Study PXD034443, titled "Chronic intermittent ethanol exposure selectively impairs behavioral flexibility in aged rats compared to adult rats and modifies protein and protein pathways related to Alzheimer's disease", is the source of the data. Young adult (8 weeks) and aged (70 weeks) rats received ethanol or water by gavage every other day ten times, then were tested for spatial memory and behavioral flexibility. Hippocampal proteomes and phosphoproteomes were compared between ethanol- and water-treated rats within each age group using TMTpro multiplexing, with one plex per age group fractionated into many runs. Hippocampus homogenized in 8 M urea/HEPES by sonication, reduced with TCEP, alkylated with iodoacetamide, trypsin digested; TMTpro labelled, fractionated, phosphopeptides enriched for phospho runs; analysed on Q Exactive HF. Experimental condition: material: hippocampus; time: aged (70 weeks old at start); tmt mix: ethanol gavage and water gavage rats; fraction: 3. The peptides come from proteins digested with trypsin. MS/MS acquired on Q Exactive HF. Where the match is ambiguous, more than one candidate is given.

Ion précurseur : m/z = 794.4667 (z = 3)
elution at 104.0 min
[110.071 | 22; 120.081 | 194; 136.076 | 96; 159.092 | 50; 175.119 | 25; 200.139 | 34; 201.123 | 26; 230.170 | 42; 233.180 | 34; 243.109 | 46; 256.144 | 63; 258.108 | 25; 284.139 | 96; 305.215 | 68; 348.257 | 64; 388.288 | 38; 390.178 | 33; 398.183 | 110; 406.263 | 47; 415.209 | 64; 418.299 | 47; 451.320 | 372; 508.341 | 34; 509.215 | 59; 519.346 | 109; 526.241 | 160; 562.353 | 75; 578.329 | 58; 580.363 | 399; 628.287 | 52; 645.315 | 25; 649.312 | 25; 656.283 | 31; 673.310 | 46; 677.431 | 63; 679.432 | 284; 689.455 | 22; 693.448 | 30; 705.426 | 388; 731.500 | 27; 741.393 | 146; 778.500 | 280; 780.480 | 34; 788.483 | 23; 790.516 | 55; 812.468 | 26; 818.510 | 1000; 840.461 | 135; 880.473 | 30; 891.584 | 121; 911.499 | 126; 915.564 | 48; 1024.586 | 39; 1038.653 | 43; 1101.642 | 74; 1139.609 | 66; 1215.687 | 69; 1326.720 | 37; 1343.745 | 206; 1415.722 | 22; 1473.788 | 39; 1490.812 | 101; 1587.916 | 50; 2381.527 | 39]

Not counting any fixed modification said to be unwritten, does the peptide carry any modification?
Yes. Modification(s): a TMTpro tag on the N-terminus and a TMTpro tag on K14.

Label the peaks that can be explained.
y1 +K[+304.2071] (451.320), y2 +E (580.363), y3 +V (679.432), y4 +V (778.500), y5 +I (891.584), y6 +F (1038.653), b1 +[+304.2071]-T (406.263), b2 +L (519.346), b3 +W (705.426), b4 +L (818.510), b5 +P (915.564), b6 +W (1101.642), b7 +N (1215.687), b8 +Q (1343.745), b9 +F (1490.812), y2-H2O (562.353), b8-NH3 (1326.720), b9-NH3 (1473.788), a3 (677.431), a4 (790.516), internal NQ (243.109), internal PW-CO (256.144), internal PW (284.139), internal NQF (390.178), internal PWN (398.183), internal PWNQ (526.241), internal PWNQF (673.310), Imm-F (120.081), Imm-W (159.092), whole tag (305.215)

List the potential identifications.
[+304.2071]-TLWLPWNQFIVVEK[+304.2071]
ID confidence: 99%

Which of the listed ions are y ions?
y1, y2, y3, y4, y5 and y6.

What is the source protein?
Teneurin transmembrane protein 1 (Tenm1, A0ABK0LR19), residues 949 to 962 (not unique: other genes encoding it, 1).

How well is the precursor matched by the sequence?
The computed m/z is 794.4674; the error is therefore -0.9 ppm.